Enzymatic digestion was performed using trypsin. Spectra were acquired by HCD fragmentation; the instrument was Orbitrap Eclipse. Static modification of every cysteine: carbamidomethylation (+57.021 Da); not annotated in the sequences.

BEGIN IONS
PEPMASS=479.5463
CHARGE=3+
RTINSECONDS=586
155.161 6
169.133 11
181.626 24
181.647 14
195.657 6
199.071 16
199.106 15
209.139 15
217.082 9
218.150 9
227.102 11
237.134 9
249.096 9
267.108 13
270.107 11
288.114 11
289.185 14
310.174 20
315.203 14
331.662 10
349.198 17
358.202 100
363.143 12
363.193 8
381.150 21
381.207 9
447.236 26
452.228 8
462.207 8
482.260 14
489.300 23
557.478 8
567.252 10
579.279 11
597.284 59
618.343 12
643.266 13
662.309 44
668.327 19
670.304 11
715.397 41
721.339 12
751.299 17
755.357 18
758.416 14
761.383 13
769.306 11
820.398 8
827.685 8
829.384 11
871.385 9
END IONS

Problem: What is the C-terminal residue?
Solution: K, lysine.

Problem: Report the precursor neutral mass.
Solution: Neutral mass: 1435.617 Da; formula: (m/z − 1.00728) × 3.

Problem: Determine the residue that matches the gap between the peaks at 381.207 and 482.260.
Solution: Observed difference: 101.053. Matching residue: threonine (T). Residue mass: 101.048.

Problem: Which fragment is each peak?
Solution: {"y2": 310.174, "y3": 381.207, "y4": 482.260, "y5": 597.284, "y6": 668.327, "y7": 755.357, "b2": 267.108, "b3": 381.150, "b5": 567.252, "b7": 769.306, "y5-H2O": 579.279, "b2-H2O": 249.096, "b3-H2O": 363.143, "b4-H2O": 462.207, "b7-H2O": 751.299}

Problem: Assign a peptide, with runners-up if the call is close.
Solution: EHNVSDSADTAYK (prob. 0.99)

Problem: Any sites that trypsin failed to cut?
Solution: Count: 0.

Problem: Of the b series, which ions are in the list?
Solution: b2, b3, b5 and b7.